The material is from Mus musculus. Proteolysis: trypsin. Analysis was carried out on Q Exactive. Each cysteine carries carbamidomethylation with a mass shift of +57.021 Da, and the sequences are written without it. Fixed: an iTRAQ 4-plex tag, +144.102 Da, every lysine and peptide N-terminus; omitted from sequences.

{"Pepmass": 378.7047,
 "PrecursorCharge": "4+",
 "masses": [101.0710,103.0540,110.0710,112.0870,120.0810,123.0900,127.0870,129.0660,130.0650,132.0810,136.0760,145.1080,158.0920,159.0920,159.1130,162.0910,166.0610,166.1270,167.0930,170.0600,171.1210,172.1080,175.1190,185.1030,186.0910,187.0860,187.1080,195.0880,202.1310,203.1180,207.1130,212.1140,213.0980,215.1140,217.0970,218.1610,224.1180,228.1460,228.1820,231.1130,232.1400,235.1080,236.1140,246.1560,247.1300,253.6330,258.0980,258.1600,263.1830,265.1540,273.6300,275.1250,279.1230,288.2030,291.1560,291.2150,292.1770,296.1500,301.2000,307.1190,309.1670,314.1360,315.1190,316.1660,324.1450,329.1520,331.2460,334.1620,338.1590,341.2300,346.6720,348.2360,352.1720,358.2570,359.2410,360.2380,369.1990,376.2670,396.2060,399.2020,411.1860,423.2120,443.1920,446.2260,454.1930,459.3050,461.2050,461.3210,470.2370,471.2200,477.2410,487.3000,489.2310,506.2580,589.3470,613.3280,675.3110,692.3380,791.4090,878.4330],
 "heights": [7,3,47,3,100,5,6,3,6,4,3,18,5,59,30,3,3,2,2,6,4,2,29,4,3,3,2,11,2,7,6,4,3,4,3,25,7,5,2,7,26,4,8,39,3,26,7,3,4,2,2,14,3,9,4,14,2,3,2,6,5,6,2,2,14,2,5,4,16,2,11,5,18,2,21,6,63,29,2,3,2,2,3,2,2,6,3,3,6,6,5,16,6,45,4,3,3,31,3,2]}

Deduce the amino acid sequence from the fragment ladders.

Neutral mass 1510.790 Da (precursor m/z 378.7047, 4+).

y ions: C-terminus first, starting mass water plus a proton (19.018):
y1 175.1190: +156.1012 = R
y2 232.1400: +57.0210 = G
y3 369.1990: +137.0590 = H
y4 506.2580: +137.0590 = H
y5 692.3380: +186.0800 = W
y6 791.4090: +99.0710 = V
y7 878.4330: +87.0240 = S
Last y ion to whole peptide (MH+): 633.36 = an unread stretch

The b series goes from the N-terminus, and its starting value is a proton (1.007):
b1 246.1560: +245.1487 = T with the terminal +144.10
b2 359.2410: +113.0850 = L/I
b3 487.3000: +128.0590 = Q

b 487.3000 plus y 878.4330 differs from the neutral mass plus two protons by 147.07 = F

The spectrum matches TLQFSVWHHGR, whose calculated mass is 1510.792 Da. The steps do not tell L from I, so the letters chosen there are not shown by the ladders.

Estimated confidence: high
Ion assignments: 101.07 is immonium Q, 110.07 is immonium H, 112.09 is immonium R-NH3, 120.08 is immonium F, 145.11 is cleaved tag, 158.09 is y1-NH3, 159.09 is immonium W, 159.11 is int SV-CO, 167.09 is int HG-CO, 175.12 is y1, 185.10 is y3++, 187.11 is int SV, 195.09 is int HG, 207.11 is int FS-CO, 215.11 is y2-NH3, 217.10 is int FS-H2O, 218.16 is a1, 232.14 is y2, 235.11 is int FS, 246.16 is b1, 247.13 is int HH-CO, 253.63 is y4++, 275.13 is int HH, 296.15 is int WH-CO, 324.15 is int WH, 331.25 is a2, 338.16 is y5-NH3++, 341.23 is b2-H2O, 346.67 is y5++, 352.17 is y3-NH3, 359.24 is b2, 369.20 is y3, 396.21 is y6++, 423.21 is int VWH, 459.31 is a3, 461.21 is int WHH, 487.30 is b3, 489.23 is y4-NH3, 506.26 is y4, 675.31 is y5-NH3, 692.34 is y5, 791.41 is y6, 878.43 is y7